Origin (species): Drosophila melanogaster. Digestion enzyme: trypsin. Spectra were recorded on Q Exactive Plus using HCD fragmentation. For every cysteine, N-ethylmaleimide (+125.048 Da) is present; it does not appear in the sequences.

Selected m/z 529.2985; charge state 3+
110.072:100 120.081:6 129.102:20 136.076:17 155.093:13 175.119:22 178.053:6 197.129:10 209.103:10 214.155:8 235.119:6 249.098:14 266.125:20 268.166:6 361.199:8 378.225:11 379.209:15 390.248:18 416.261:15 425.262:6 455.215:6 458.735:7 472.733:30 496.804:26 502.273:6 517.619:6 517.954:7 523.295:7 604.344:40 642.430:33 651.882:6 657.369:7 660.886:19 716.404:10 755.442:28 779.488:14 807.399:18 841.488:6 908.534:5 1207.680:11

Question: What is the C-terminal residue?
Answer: R, arginine.

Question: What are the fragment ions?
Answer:
175.119 → y1
416.261 → y3
642.430 → y5
779.488 → y6
390.248 → y6^2+
908.534 → y7
1207.680 → y10
604.344 → y10^2+
660.886 → y11^2+
266.125 → b2
379.209 → b3
807.399 → b7
472.733 → b8^2+
651.882 → y11-H2O^2+
716.404 → y12-NH3^2+
249.098 → b2-NH3
361.199 → b3-H2O
523.295 → precursor-H2O^3+
110.072 → H immonium

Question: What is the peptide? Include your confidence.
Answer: HQLPTTEHLLLQR, probability 99%

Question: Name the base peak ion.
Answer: The ion observed at m/z 110.072 is H immonium. It represents the immonium ion of histidine.